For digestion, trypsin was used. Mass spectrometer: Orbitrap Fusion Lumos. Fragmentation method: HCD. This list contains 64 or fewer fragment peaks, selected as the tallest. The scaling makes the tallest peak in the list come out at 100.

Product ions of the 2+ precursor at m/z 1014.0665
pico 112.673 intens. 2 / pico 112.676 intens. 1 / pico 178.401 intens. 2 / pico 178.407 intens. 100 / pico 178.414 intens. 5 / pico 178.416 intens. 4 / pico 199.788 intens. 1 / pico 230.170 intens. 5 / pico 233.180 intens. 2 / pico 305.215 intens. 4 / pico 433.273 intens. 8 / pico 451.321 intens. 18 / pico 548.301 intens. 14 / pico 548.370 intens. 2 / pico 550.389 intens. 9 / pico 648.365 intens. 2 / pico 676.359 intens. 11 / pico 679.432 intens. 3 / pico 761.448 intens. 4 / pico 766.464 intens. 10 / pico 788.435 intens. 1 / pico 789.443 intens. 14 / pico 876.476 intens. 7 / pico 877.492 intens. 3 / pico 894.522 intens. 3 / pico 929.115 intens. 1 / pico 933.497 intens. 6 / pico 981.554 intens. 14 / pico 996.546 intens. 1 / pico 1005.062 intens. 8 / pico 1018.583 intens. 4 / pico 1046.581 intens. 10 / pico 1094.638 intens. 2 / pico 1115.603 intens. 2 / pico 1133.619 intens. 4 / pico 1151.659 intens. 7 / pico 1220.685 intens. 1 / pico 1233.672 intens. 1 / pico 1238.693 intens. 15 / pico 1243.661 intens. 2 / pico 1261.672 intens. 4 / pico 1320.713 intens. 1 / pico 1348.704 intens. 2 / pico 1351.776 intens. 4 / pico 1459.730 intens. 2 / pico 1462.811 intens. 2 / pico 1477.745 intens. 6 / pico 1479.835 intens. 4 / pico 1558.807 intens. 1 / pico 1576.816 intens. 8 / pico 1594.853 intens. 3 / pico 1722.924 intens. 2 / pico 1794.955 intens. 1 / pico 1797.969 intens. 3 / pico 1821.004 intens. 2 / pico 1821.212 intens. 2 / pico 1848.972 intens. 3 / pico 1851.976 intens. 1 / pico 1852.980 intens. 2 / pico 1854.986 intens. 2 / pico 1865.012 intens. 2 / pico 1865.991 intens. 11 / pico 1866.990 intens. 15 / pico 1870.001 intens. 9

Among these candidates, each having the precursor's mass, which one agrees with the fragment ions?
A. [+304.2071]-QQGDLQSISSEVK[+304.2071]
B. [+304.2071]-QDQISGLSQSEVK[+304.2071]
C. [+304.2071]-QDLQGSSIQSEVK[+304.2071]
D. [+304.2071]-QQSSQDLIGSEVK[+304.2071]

Option B.

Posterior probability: 0.99
Explained peaks: 305.215 is intact tag, 433.273 is b1, 451.321 is y1, 548.301 is b2, 550.389 is y2, 648.365 is a3, 676.359 is b3, 679.432 is y3, 761.448 is a4, 766.464 is y4, 789.443 is b4, 876.476 is b5, 877.492 is y5-NH3, 894.522 is y5, 933.497 is b6, 981.554 is y6, 1005.062 is parent-H2O(2+), 1018.583 is a7, 1046.581 is b7, 1094.638 is y7, 1115.603 is b8-H2O, 1133.619 is b8, 1151.659 is y8, 1220.685 is y9-H2O, 1233.672 is a9, 1238.693 is y9, 1243.661 is b9-H2O, 1261.672 is b9, 1320.713 is a10, 1348.704 is b10, 1351.776 is y10, 1459.730 is b11-H2O, 1462.811 is y11-NH3, 1477.745 is b11, 1479.835 is y11, 1558.807 is b12-H2O, 1576.816 is b12, 1594.853 is y12